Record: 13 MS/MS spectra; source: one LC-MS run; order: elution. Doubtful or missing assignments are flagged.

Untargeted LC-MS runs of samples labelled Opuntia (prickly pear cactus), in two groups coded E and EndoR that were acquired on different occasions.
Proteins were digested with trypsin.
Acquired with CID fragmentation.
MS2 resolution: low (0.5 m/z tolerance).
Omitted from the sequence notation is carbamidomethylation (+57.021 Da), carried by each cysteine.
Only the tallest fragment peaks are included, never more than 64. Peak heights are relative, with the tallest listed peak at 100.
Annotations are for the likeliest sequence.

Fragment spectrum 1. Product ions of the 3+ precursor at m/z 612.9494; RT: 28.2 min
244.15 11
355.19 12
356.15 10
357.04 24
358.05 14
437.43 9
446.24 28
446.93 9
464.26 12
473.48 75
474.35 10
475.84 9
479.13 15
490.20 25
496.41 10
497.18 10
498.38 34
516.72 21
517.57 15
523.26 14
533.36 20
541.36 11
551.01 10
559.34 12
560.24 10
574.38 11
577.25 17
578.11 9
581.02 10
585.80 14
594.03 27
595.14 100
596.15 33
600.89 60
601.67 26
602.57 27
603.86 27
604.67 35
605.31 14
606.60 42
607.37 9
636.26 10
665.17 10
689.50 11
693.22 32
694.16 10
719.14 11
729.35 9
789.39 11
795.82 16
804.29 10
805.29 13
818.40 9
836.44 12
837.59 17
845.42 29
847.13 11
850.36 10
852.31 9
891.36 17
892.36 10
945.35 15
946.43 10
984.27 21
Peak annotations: 490.20: y4, 719.14: y6 +TQ, 945.35: y8 +PE, 473.48: y8^2, 516.72: y9^2 +S, 574.38: y10^2 +D, 804.29: b7, 891.36: b8 +S, 446.24: b8^2, 559.34: b10^2 +PE, 845.42: b15^2, 600.89: b11-H2O^2, 606.60: prec-H2O^3, 892.36: b8 M+1, 946.43: y8 M+1
What it could be:
* HLSSTYDSPETQDDIK selected as M+1 0.80

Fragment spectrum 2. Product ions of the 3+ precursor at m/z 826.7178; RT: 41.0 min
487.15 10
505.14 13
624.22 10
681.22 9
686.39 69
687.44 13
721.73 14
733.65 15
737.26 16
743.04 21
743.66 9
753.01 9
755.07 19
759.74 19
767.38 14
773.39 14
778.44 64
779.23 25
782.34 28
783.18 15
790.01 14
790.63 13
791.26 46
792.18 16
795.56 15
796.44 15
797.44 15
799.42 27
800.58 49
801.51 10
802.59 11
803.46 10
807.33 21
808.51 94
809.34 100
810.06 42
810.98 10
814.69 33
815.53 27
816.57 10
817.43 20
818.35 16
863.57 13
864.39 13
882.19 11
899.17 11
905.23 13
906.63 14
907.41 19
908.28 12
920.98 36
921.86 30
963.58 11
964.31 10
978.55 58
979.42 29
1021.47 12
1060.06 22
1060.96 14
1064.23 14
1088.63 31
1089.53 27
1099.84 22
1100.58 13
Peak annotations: 686.39: y13^2, 743.04: y14^2 +L, 778.44: y15^2 +A, 863.57: y17^2 +AV, 920.98: y18^2 +N(deam), 978.55: y19^2 +D, 1060.06: y20^2 +Y, 1088.63: y21^2 +G, 773.39: b17^2
What it could be:
* GGSTGYDN(deam)AVALPAGGRGDEEDLQK 0.90
Bonds covered: 9 of 24

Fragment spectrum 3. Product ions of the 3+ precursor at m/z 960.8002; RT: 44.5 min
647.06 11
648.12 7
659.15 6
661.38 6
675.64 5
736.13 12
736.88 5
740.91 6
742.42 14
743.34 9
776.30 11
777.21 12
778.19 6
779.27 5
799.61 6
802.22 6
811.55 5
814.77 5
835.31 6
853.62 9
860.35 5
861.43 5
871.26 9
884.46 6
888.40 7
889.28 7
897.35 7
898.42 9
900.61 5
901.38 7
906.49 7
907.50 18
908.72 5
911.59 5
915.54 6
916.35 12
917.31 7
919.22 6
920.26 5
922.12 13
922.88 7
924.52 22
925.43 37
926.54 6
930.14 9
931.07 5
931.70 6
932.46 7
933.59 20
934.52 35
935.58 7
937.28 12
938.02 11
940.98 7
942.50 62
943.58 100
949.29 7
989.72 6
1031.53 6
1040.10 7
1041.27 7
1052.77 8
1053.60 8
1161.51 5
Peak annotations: none
What it could be: unassigned

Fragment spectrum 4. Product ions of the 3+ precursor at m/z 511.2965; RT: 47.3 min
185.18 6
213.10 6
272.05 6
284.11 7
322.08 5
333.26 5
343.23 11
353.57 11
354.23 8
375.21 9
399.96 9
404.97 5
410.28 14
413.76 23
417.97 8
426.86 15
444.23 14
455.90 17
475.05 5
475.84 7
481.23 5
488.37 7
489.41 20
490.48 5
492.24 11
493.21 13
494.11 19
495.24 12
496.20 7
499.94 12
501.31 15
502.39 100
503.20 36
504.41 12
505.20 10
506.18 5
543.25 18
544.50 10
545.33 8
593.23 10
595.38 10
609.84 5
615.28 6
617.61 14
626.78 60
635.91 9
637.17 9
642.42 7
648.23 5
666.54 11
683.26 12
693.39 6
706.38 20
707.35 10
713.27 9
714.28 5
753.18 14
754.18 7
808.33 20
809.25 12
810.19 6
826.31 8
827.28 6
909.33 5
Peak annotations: 343.23: y3 +VPK, 444.23: y4 +T, 543.25: y5 +V, 706.38: y6 +Y, 410.28: y7^2 +L, 488.37: y9^2 +GV, 609.84: y11^2 +KN(deam), 666.54: y12^2 +L, 713.27: b7, 826.31: b8 +L, 413.76: b8^2, 595.38: b11^2 +YVT, 693.39: b13^2 +VP, 635.91: b12-H2O^2, 707.35: y6 M+1, 714.28: b7 M+1
What it could be:
* AELKN(deam)GVLYVTVPK 0.90
Bonds covered: 9 of 13

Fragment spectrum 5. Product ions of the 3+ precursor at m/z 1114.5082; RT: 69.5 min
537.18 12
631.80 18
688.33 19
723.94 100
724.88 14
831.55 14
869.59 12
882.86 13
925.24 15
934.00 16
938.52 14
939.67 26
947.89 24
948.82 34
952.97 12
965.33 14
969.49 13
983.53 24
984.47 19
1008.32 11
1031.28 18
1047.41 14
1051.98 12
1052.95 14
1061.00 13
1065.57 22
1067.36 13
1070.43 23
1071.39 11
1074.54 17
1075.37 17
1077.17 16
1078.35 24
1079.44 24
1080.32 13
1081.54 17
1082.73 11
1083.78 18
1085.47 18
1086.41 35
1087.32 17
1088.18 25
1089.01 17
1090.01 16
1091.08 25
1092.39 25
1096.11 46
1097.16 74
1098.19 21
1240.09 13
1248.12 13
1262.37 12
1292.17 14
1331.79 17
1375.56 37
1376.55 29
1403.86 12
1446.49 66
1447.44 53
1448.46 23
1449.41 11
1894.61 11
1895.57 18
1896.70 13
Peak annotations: 537.18: y4, 631.80: y11^2, 723.94: y13^2 +PS, 947.89: b16^2, 1262.37: y22^2 or y11, 1446.49: y13 or b26^2
What it could be:
* TKDQVMDYVNQLCDAIPSPNQESAVSCDR selected as M+1 0.50

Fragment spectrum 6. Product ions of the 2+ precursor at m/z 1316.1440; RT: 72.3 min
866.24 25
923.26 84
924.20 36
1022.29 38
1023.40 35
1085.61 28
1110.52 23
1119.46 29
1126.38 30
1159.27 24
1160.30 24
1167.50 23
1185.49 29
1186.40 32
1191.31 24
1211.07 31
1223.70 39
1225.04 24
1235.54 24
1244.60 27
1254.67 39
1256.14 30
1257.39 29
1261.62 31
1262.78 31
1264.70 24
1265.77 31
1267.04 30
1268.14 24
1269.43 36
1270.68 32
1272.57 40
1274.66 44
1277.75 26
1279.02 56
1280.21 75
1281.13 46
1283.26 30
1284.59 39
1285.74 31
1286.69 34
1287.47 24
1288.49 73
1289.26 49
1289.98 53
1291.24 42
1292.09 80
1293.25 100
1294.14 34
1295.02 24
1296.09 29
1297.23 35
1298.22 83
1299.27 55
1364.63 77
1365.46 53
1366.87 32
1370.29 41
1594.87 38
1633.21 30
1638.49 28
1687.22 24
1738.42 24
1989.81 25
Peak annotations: 866.24: y10, 923.26: y11 +G, 1022.29: y12 +V, 1185.49: y13 +Y, 1370.29: y15 +AN, 1223.70: y26^2, 1119.46: a12, 924.20: y11 M+1
What it could be:
* IASLVASPFSSSLANYVGGSGSGSGSDR selected as M+1 0.85
* AKAAQDGSGETSSASPTAASTDVVVAPR 0.05
The evidence is split between these peptides.
Bonds covered: 6 of 27

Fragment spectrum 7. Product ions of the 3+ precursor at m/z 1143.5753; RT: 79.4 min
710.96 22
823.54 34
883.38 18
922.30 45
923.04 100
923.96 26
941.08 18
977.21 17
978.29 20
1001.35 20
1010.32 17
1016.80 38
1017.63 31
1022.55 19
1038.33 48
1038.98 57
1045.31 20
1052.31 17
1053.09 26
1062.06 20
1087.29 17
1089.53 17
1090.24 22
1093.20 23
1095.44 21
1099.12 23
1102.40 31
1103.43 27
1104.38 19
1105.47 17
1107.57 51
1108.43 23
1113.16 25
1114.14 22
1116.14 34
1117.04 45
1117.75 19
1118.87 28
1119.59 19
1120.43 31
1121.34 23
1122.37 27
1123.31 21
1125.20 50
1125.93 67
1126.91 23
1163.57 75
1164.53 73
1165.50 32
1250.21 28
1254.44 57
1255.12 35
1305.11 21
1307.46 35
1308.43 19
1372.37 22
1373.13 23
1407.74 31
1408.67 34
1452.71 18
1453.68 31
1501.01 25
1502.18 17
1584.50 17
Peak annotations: 710.96: y13^2, 823.54: y15^2 +PQ, 922.30: y17^2 +PT, 1022.55: y19^2 +SI, 1163.57: y22^2 +PNA, 1372.37: y26^2, 1407.74: y27^2 +A, 1501.01: y28^2 +W, 1053.09: b21^2, 1102.40: b11 or b22^2
What it could be:
* GGEIAWANMGDPNASIPTPQPVTIRPMFGAFGK selected as M+1 0.90
Bonds covered: 9 of 32

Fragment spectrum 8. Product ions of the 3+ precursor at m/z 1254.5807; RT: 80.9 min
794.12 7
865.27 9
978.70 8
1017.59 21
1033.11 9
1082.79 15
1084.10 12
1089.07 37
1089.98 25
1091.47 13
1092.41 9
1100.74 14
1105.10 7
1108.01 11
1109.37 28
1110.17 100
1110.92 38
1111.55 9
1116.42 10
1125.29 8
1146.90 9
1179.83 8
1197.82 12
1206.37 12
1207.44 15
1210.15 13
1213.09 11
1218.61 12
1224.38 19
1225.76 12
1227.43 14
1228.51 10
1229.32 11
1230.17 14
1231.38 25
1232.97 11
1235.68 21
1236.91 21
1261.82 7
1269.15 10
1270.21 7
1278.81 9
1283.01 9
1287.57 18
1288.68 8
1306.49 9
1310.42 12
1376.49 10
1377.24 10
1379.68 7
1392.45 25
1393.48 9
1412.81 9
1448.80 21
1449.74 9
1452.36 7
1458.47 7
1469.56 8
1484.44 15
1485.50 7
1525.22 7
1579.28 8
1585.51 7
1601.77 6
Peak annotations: 865.27: y8, 978.70: y9 +I, 1091.47: y19^2, 1197.82: y21^2 +PD, 1310.42: b11, 1033.11: b18^2, 1146.90: b20^2 +VE, 1392.45: b24^2, 1448.80: b25^2 +I, 1484.44: b26^2 +A, 1110.92: b29^3 +FTD, 1269.15: b22-H2O^2, 1082.79: b19^2 or y19-H2O^2
What it could be:
* LCHMTLSHDNTGPDPSWDVEYVEVIAFTDNAVK selected as M+1 0.75

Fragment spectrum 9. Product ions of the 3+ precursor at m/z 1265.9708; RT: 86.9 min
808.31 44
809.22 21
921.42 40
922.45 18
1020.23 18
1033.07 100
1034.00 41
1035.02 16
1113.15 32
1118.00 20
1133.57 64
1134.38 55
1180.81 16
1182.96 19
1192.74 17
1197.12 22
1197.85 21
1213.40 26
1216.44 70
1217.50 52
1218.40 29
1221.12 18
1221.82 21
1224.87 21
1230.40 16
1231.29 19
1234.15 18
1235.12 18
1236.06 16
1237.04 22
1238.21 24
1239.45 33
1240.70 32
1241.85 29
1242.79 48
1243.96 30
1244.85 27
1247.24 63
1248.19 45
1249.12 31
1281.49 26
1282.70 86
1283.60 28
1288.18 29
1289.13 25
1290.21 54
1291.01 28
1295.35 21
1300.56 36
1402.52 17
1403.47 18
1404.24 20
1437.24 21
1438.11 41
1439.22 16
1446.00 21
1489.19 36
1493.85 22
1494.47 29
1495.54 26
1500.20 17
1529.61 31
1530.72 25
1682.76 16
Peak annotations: 808.31: y8, 921.42: y9 +L, 1216.44: y12 +PVV, 1402.52: y13 +W, 1133.57: y22^2, 1182.96: y23^2 +V, 1500.20: y29^2, 1180.81: y34^3, 1230.40: b12, 1529.61: b15 +LSV, 1197.12: b24^2, 1290.21: b25^2 +W, 1438.11: b28^2 +PVV, 1494.47: b29^2 +L, 809.22: y8 M+1, 922.45: y9 M+1, 1217.50: y12 M+1, 1403.47: y13 M+1, 1530.72: b15 M+1
What it could be:
* SAPQLIDAHAPELSVPGFADTGSMWPVVLPTYGGASR selected as M+1 0.90
Bonds covered: 9 of 36

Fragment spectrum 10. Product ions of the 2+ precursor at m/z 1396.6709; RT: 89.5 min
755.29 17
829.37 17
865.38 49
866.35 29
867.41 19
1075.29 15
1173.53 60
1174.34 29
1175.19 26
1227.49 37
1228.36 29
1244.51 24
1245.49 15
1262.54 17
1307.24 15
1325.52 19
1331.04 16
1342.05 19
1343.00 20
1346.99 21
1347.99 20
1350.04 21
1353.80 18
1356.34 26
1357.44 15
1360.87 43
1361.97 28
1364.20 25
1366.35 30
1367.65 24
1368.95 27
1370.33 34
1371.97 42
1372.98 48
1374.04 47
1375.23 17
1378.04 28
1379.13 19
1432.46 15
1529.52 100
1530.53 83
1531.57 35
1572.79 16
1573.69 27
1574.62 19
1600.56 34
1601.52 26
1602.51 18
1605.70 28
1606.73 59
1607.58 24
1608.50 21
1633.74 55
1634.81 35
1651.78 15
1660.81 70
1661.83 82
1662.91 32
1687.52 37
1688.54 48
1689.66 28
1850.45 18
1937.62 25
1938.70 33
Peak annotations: 829.37: y7, 1075.29: y9 +MD, 1432.46: y12 +EEV, 1529.52: y13 +P, 1600.56: y14 +A, 1687.52: y15 +S, 1850.45: y16 +Y, 1937.62: y17 +S, 1262.54: b12, 1173.53: b11-H2O, 1244.51: b12-H2O, 755.29: a7, 1245.49: b12-H2O M+1, 1530.53: y13 M+1, 1601.52: y14 M+1, 1938.70: y17 M+1
What it could be:
* VPLEACLASYSAPEEVMDFYSTALK selected as M+1 0.90
Bonds covered: 8 of 24

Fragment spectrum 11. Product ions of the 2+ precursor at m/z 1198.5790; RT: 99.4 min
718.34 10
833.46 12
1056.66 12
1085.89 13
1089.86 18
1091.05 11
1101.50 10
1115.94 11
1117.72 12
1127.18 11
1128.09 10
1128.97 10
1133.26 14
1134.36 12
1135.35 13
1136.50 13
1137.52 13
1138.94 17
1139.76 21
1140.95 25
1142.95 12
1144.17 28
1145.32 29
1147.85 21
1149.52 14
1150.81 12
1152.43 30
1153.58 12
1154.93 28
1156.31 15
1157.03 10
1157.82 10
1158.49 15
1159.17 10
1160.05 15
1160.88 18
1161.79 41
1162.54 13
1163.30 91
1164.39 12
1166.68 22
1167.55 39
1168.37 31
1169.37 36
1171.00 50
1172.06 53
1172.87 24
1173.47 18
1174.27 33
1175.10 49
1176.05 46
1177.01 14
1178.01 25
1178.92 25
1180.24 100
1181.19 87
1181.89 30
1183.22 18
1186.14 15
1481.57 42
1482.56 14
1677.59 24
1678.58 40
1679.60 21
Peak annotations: 718.34: y6, 833.46: y7 +D, 1678.58: b16, 1679.60: b16 M+1
What it could be:
* DSSSIPYVAESKLADDGNSERR 0.20
* DVFNELPDEFGAEVNQLMSLK selected as M+1 0.10
* DVFNELPDEFGAEVNQLMSIK selected as M+1 0.10

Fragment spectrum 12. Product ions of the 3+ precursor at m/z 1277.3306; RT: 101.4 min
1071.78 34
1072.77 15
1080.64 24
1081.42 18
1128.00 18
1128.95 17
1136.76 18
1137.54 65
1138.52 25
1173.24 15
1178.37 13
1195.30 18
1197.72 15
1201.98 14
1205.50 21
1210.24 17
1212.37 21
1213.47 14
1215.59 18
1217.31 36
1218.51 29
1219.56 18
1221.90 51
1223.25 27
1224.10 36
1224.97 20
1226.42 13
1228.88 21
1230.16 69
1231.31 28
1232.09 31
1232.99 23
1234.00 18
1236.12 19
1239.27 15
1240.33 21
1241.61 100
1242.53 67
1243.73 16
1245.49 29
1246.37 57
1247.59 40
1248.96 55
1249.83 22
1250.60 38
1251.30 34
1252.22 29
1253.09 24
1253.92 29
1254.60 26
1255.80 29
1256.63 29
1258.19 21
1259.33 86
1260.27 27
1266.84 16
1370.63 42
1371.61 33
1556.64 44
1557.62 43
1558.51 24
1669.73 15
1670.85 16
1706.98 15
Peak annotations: 1241.61: y12, 1370.63: y13 +E, 1556.64: y14 +W, 1669.73: y15 +L, 1246.37: b11, 1080.64: b20^2, 1137.54: b21^2 +L, 1230.16: b22^2 +W, 1706.98: b31^2, 1242.53: y12 M+1, 1371.61: y13 M+1, 1557.62: y14 M+1, 1670.85: y15 M+1
What it could be:
* RPASNM(ox)DPYVVTALLAETTILWEPTLEAEALAAQK selected as M+1 0.60

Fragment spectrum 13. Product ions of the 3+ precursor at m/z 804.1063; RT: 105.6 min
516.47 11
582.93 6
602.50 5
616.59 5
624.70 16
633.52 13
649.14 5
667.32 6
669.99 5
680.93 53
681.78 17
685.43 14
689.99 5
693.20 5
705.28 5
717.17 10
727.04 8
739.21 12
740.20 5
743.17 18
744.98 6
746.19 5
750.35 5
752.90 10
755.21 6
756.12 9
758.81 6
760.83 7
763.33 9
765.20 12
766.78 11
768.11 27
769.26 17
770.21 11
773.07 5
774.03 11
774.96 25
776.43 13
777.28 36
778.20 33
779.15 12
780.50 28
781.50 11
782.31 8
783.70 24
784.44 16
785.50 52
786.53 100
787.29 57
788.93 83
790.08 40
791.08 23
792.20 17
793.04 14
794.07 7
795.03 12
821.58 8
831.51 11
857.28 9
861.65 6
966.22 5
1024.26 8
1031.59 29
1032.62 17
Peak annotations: none
What it could be: unknown